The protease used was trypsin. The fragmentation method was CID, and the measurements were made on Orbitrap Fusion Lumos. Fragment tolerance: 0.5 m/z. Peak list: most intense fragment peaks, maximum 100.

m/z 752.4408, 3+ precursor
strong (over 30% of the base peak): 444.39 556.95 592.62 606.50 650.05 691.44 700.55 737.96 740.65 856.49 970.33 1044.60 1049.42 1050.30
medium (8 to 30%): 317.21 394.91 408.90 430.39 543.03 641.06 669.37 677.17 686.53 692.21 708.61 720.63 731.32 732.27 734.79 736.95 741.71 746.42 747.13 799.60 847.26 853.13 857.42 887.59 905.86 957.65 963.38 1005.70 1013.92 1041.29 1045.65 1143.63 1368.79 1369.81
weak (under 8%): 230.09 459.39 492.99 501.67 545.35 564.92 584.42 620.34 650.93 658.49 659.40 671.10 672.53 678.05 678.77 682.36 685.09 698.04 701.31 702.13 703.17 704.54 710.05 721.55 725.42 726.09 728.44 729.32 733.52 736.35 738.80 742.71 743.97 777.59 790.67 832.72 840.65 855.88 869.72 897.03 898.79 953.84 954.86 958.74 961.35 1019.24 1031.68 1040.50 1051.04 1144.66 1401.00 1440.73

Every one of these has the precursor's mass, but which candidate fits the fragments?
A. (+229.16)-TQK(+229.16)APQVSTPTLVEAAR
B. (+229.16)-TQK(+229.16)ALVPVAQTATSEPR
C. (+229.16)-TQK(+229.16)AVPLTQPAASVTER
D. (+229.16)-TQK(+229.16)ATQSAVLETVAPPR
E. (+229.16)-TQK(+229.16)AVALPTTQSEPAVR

(+229.16)-TQK(+229.16)APQVSTPTLVEAAR, candidate A. The counts of b and y ions that match are 27 for A, 10 for B, 13 for C, 11 for D and 13 for E.

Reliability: 99%
Interpreted peaks: 317.21 is y3; 545.35 is y5; 658.49 is y6; 856.49 is y8; 957.65 is y9; 1044.60 is y10; 1143.63 is y11; 1368.79 is y13; 685.09 is y13^2+; 720.63 is y14^2+; 963.38 is y16^2+; 459.39 is b2; 408.90 is b3^2+; 887.59 is b4; 444.39 is b4^2+; 492.99 is b5^2+; 556.95 is b6^2+; 606.50 is b7^2+; 650.05 is b8^2+; 700.55 is b9^2+; 799.60 is b11^2+; 905.86 is b13^2+; 970.33 is b14^2+; 1005.70 is b15^2+; 1041.29 is b16^2+; 641.06 is b8-H2O^2+; 691.44 is b9-H2O^2+; 847.26 is b12-H2O^2+; 746.42 is prec-H2O^3+; 857.42 is y8 iso1; 958.74 is y9 iso1; 1045.65 is y10 iso1; 1144.66 is y11 iso1; 1369.81 is y13 iso1